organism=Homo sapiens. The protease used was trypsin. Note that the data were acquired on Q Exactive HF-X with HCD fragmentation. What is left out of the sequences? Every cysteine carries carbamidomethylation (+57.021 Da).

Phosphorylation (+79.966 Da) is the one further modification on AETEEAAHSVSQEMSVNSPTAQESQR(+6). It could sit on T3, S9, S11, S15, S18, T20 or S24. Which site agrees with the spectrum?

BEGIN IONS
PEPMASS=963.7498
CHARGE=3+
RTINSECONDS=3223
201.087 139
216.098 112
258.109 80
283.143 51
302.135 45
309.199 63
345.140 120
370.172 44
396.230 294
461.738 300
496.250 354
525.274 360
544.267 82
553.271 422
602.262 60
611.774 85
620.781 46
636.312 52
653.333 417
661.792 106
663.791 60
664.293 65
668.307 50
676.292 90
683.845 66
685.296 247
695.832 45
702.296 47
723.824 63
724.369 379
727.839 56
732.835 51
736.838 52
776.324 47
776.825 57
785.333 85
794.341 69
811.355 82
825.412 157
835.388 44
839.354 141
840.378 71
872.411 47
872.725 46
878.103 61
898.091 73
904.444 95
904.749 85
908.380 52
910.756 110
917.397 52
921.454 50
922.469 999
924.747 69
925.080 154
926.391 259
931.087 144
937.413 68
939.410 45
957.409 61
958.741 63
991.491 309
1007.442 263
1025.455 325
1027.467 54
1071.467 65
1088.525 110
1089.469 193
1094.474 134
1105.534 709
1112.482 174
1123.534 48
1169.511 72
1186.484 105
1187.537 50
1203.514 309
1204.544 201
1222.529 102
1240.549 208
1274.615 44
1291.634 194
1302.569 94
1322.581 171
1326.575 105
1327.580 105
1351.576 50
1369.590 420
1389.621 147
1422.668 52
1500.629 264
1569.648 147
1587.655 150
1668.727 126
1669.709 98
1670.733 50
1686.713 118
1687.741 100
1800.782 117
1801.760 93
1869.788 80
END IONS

The observation of y8++ at 461.738, y7 at 825.412 and y8 at 922.469 is consistent with S18 and inconsistent with T20. The ions y9 at 1089.469, y10 at 1203.514 and b15 at 1587.655 fit S18 and not S15. For y5 at 653.333, y6 at 724.369 and y8 at 922.469, S18 gives a match and placement on S24 gives none. AETEEAAHSVSQEMSVNS(ph)PTAQESQR(+6), with S18 as the site.

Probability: 0.99
Marked peaks: 309.199 [y2]; 396.230 [y3]; 525.274 [y4]; 653.333 [y5]; 724.369 [y6]; 825.412 [y7]; 922.469 [y8]; 461.738 [y8++]; 1089.469 [y9]; 1203.514 [y10]; 602.262 [y10++]; 1302.569 [y11]; 1389.621 [y12]; 1094.474 [y19++]; 201.087 [b2]; 302.135 [b3]; 702.296 [b7]; 839.354 [b8]; 926.391 [b9]; 1025.455 [b10]; 1112.482 [b11]; 1240.549 [b12]; 620.781 [b12++]; 1369.590 [b13]; 685.296 [b13++]; 1500.629 [b14]; 1587.655 [b15]; 794.341 [b15++]; 1686.713 [b16]; 1800.782 [b17]; 636.312 [y5-NH3]; 991.491 [y9-H3PO4]; 1071.467 [y9-H2O]; 496.250 [y9-H3PO4++]; 1105.534 [y10-H3PO4]; 1186.484 [y10-NH3]; 553.271 [y10-H3PO4++]; 1291.634 [y12-H3PO4]; 1422.668 [y13-H3PO4]; 908.380 [b9-H2O]; 1007.442 [b10-H2O]; 1222.529 [b12-H2O]; 611.774 [b12-H2O++]; 1351.576 [b13-H2O]; 676.292 [b13-H2O++]; 1569.648 [b15-H2O]; 785.333 [b15-H2O++]; 1668.727 [b16-H2O]; 1669.709 [b16-NH3]; 1869.788 [b18-H3PO4]; 811.355 [a8]; 931.087 [p-H3PO4+++]; 216.098 [int. SQ]; 258.109 [int. QE]; 345.140 [int. SQE]